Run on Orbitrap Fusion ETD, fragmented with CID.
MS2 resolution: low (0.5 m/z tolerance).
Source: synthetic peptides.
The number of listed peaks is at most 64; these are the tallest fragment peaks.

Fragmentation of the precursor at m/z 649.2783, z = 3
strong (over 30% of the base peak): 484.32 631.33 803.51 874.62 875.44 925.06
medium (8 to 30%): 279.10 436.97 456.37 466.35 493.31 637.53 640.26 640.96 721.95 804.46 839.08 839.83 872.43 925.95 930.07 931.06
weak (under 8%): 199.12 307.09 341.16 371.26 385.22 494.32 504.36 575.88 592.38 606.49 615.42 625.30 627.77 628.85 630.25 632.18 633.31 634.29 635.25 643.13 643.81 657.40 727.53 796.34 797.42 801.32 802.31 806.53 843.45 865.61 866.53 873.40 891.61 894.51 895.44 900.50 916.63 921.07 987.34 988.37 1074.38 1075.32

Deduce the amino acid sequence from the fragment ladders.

For the precursor at m/z 649.2783 in charge state 3+, the neutral mass is 1944.813 Da.

y series (read from the C-terminus; start 19.018, water plus a proton):
y2 307.09: +288.07 = a gap consistent with C(+57.02) + K/Q
y3 493.31: +186.22 = W
y4 630.25: +136.94 = H
y6 801.32: +171.07 = a gap consistent with G + N
y7 872.43: +71.11 = A
y8 987.34: +114.91 = D
Remaining mass between the last y ion and MH+: 958.48 = an unresolved gap

The b series goes from the N-terminus, and its starting value is a proton (1.007):
b2 199.12: +198.11 = a gap consistent with P + T, or V + V
b4 341.16: +142.04 = a gap consistent with A + A
b5 504.36: +163.20 = Y
b6 633.31: +128.95 = E
b7 796.34: +163.03 = Y
b9 1074.38: +278.04 = a gap consistent with D + Y, or F + M, or M + M(+15.99)

Given the precursor mass, the b ion at 796.34 and the y ion at 987.34 break bonds that are 163.15 apart: Y

What the steps support is <198.11><142.04>YEYYDA<171.07>HW<288.07>; they leave the rest open.

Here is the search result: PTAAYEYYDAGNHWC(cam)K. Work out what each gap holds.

- PT: calculated 198.100, observed 198.11
- AA: calculated 142.074, observed 142.04
- GN: calculated 171.064, observed 171.07
- C(cam)K: calculated 288.126, observed 288.07
The whole peptide comes to 1944.810 Da, against 1944.813 measured.

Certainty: 99%
What each peak is: y2 (307.09) | y3 (493.31) | y4 (630.25) | y6 (801.32) | y7 (872.43) | y7^2 (436.97) | y8 (987.34) | y9^2 (575.88) | y10^2 (657.40) | y11^2 (721.95) | y12^2 (803.51) | y13^2 (839.08) | y14^2 (874.62) | y15^2 (925.06) | b2 (199.12) | b4 (341.16) | b5 (504.36) | b6 (633.31) | b7 (796.34) | b9 (1074.38) | b15^2 (900.50) | b7 13C (797.42) | y6 13C (802.31) | y7 13C (873.40) | b9 13C (1075.32)